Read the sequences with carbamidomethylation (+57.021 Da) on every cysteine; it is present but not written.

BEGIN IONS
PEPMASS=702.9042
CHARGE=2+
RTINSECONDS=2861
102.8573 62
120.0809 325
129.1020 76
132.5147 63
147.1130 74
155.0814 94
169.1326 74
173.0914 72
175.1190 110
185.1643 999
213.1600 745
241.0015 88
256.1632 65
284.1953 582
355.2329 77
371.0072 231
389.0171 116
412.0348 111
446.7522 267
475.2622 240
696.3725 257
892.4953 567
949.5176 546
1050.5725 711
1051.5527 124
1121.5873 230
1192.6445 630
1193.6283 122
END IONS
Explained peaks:
175.1190 y1 +R
696.3725 y6
892.4953 y8 +PV
446.7522 y8(2+)
949.5176 y9 +G
475.2622 y9(2+)
1050.5725 y10 +T
1121.5873 y11 +A
1192.6445 y12 +A
213.1600 b2 +VI
284.1953 b3 +A
355.2329 b4 +A
185.1643 a2
155.0814 int(GP)
173.0914 int(AT)
256.1632 int(IAA)
Peptide call: VIAATGPVAELAHR
Probability correct: 99%
Modified residues: none
Bonds covered: 7 of 13
Neutral mass: 1403.794 Da
Residues the ladder does not order: V1-I2, P7-V8, A9-H13

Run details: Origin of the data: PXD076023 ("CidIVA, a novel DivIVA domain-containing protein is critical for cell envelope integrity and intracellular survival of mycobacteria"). The study examines the function of DivIVA-domain proteins of Mycobacterium smegmatis, here the interaction partners of Msm5083 in lipid biogenesis. Anti-FLAG immunoprecipitates from a strain expressing 3XFLAG-tagged Msm5083 and from a control strain carrying the empty 3XFLAG vector, both grown 12 h, were compared in four biological replicates each. Experimental condition: organism: Mycobacterium smegmatis; material: cell lysate immunoprecipitate; treatment: anti-FLAG pull-down; time: 12 h growth. enzyme=trypsin. Instrument and fragmentation method: orbitrap, HCD.